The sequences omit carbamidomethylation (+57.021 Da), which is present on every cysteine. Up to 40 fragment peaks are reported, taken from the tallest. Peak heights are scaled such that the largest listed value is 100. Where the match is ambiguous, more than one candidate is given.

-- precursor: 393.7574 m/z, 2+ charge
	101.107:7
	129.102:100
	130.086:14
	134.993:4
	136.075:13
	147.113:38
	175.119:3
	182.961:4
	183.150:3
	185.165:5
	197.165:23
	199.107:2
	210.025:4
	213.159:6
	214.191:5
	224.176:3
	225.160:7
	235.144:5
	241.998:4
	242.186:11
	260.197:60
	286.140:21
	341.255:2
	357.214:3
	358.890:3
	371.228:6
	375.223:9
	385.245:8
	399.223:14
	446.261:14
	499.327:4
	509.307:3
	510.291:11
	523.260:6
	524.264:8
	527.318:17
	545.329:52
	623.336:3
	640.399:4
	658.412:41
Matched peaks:
101.107 → a(1)
129.102 → y(1)-H2O
130.086 → y(1)-NH3
147.113 → y(1)
185.165 → internal IV-CO
213.159 → internal IV
214.191 → a(2)
224.176 → b(2)-H2O
225.160 → b(2)-NH3
242.186 → b(2)
260.197 → y(2)
286.140 → internal VAD
341.255 → b(3)
357.214 → y(3)-H2O
375.223 → y(3)
385.245 → p-NH3++
399.223 → internal IVAD
446.261 → y(4)
499.327 → a(5)
509.307 → b(5)-H2O
510.291 → b(5)-NH3
527.318 → b(5)
545.329 → y(5)
640.399 → b(6)
658.412 → y(6)
Peptide call: KIVADLK
Probability: 0.99
Chemical formula: C36H67N9O10 | Precursor error: -1.1 ppm | Intensity explained: 84% | Protein match: Cytochrome b-c1 complex subunit 2, mitochondrial (QCR2, P07257) | Position in protein: 303-309 | Species: Saccharomyces cerevisiae | Observed mass: 785.500 Da | Order not shown by the fragments: none

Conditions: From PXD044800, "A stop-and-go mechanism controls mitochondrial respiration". The sample comes from Saccharomyces cerevisiae. The sample: material: mitochondria. Digestion: trypsin. Source instrument: Orbitrap Exploris 480.